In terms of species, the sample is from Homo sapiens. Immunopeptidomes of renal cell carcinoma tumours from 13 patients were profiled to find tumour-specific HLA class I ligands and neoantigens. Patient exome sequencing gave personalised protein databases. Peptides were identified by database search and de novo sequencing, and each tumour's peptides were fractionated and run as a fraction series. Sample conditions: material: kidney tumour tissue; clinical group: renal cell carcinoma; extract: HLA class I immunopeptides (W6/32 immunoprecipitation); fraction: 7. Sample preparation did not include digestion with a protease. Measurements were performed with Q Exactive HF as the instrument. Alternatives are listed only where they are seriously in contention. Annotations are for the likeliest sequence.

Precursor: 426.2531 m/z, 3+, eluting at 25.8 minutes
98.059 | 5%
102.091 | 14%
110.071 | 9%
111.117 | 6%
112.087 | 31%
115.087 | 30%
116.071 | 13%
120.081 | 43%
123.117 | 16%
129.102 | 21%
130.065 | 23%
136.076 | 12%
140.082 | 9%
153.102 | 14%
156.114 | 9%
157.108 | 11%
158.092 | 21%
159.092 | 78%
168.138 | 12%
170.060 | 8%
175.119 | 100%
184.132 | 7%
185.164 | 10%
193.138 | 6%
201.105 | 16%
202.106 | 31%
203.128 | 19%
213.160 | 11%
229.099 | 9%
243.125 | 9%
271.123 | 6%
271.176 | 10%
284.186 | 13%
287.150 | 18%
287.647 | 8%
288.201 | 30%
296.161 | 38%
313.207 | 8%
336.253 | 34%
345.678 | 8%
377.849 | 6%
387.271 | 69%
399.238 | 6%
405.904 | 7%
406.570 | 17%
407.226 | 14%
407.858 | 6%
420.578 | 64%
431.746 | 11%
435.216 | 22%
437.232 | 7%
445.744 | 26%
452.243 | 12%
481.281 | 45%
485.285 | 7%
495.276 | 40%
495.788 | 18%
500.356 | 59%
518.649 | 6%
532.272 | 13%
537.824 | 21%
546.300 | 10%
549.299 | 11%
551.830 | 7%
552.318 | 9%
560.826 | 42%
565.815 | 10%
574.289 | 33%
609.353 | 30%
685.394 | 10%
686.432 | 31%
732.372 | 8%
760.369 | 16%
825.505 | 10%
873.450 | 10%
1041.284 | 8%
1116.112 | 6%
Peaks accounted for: 112.087 is immonium R-NH3, 120.081 is immonium F, 157.108 is y1-H2O, 158.092 is y1-NH3, 159.092 is immonium W, 175.119 is y1, 185.164 is internal LV-CO, 213.160 is internal LV, 271.123 is b2-NH3, 271.176 is y2-NH3, 287.647 is b4-NH3++, 288.201 is y2, 296.161 is b4++, 387.271 is y3, 399.238 is internal WLV, 407.226 is a3, 420.578 is precursor-NH3+++, 435.216 is b3, 437.232 is b6-NH3++, 445.744 is b6++, 495.276 is b7++, 500.356 is y4, 552.318 is y8-NH3++, 560.826 is y8++, 574.289 is b4-NH3, 686.432 is y5, 760.369 is b5-NH3, 825.505 is y6-NH3, 873.450 is b6-NH3
Top candidate: RMFRWLVLR
Probability: 99%
PTMs: none | Molecular formula: C60H97N19O10S | Matched intensity: 57% | Bond coverage: 7 of 8 | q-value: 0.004 | Source protein: Myosin-9 (MYH9, P35579) | Measured neutral mass: 1275.737 Da | Order not fixed by the main ion series: M2-F3